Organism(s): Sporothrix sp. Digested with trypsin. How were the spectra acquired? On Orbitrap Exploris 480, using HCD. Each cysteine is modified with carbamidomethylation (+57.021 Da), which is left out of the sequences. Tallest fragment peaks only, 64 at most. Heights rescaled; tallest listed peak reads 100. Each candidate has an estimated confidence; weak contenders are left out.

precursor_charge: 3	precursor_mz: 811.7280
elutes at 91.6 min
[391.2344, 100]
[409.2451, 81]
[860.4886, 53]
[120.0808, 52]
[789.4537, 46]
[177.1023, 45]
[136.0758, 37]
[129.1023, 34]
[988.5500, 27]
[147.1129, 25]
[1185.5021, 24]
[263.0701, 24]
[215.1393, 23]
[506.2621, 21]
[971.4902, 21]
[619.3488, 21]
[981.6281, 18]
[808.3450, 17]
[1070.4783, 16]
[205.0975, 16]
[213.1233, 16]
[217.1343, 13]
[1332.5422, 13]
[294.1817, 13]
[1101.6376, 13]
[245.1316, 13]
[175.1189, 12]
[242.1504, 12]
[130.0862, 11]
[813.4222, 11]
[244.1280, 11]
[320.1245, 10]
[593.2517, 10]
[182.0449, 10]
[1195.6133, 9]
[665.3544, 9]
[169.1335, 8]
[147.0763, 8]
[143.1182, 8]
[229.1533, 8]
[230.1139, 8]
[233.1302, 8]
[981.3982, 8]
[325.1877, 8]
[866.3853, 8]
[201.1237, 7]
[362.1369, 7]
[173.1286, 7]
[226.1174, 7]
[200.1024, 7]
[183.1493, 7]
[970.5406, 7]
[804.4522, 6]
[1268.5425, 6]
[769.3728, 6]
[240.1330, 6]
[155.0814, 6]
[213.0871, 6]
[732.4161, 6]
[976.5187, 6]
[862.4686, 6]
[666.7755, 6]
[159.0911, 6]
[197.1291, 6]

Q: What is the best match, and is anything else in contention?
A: GFDSSKGEYVDM[Oxidation]IQAGILDPFK
Probability: 99%

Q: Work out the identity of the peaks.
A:
mz,ion
147.1129,y_1
294.1817,y_2
391.2344,y_3
506.2621,y_4
619.3488,y_5
789.4537,y_7
860.4886,y_8
988.5500,y_9
1101.6376,y_10
813.4222,y_14++
205.0975,b_2
320.1245,b_3
808.3450,b_8
1070.4783,b_10
1185.5021,b_11
593.2517,b_11++
1332.5422,b_12
666.7755,b_12++
129.1023,y_1-H2O
130.0862,y_1-NH3
970.5406,y_9-H2O
1268.5425,b_12-CH4SO
177.1023,a_2
200.1024,internal QA
213.0871,internal DP
242.1504,internal IQ
263.0701,internal DM[Oxidation]
362.1369,internal VDM[Oxidation]
120.0808,imm F
136.0758,imm Y

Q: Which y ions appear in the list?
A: y1, y2, y3, y4, y5, y7, y8, y9, y10 and y14.

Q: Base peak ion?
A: At m/z 391.2344: y_3, corresponding to the last 3 residues (PFK), charge 1+.

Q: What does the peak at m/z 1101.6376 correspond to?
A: That's y_10 at m/z 1101.6376, in other words the last 10 residues (IQAGILDPFK), charge 1+.

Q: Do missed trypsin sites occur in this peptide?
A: 1, namely after K6.